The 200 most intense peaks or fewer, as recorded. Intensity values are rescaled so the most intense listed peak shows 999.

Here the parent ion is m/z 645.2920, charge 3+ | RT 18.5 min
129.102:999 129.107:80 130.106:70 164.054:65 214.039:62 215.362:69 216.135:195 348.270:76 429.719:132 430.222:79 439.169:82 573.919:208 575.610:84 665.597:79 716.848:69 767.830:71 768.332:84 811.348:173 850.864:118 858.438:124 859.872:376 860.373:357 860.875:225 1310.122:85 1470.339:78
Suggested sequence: SKPSSSEEDEGPGDKQEK, 0.60
Precursor neutral mass: 1932.854 Da
Ion assignments:
y_8	858.438
y_8^2	429.719
y_14^2	767.830
y_15^2	811.348
y_16^2	859.872
b_2	216.135
y_1-H2O	129.102
y_16-H2O^2	850.864
y_1-H2O iso1	130.106
y_8^2 iso1	430.222
y_14^2 iso1	768.332
y_16^2 iso1	860.373
y_16^2 iso2	860.875

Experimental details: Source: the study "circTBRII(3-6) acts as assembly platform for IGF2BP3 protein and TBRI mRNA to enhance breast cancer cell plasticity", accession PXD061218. Sampled organism(s): Homo sapiens. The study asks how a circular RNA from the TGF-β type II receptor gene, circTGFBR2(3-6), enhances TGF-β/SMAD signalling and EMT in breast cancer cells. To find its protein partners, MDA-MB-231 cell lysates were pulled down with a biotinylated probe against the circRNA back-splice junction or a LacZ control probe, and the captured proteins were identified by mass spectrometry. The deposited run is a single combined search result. Conditions of this sample: strain: MDA-MB-231; material: cell lysate; extract: RNA pull-down with biotinylated antisense probe, on-bead tryptic digest. The enzyme used for digestion was trypsin. Instrument and fragmentation method: Orbitrap Exploris 480, HCD.